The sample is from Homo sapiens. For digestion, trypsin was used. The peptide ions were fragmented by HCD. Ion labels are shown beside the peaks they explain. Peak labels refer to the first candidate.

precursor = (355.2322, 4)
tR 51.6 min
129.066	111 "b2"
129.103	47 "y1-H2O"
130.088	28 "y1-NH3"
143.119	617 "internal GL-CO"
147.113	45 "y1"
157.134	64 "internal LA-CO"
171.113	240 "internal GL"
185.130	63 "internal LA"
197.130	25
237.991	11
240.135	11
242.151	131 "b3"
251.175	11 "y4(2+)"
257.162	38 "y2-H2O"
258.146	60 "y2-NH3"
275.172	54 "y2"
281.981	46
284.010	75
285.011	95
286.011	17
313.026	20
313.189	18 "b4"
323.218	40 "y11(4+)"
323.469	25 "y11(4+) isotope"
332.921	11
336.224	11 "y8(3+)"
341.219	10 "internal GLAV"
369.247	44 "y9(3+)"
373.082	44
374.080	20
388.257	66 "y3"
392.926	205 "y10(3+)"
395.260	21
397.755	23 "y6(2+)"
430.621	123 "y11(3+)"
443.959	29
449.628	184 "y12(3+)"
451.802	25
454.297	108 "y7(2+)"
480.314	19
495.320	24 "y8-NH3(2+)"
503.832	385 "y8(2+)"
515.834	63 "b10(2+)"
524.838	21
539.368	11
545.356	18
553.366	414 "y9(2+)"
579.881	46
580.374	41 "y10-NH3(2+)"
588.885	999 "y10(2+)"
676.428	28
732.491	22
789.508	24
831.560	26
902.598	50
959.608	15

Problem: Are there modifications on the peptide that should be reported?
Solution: Modifications to report: none.

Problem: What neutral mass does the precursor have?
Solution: First m/z − 1.00728, then × 4: 1416.900 Da.

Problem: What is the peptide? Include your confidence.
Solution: AGLAVVLRHIIQK [0.99]